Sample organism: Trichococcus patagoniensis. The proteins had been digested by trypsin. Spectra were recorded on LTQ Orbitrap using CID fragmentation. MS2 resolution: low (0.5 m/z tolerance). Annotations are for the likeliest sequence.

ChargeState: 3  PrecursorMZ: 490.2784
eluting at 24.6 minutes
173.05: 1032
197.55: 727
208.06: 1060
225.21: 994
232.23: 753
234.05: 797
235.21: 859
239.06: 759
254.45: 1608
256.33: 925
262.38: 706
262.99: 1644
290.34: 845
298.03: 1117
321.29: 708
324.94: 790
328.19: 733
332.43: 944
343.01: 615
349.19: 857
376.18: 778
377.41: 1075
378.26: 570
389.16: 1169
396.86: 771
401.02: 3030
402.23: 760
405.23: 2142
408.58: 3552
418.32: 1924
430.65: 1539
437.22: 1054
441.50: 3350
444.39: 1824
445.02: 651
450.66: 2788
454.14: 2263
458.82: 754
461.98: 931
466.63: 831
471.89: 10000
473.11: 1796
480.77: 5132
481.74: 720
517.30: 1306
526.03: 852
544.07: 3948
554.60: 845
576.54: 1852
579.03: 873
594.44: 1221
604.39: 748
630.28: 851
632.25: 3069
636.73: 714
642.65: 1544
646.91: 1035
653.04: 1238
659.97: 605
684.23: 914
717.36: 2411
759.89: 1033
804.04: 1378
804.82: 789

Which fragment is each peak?
y2+ +DR	290.34
y3+ +Q	418.32
y7++	408.58
b4+	441.50
b8++	405.23
b5+ or y10-H2O++	554.60

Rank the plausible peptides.
* TKNPIVGVELQDR (secure, 98%)

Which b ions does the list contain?
b4 and b8.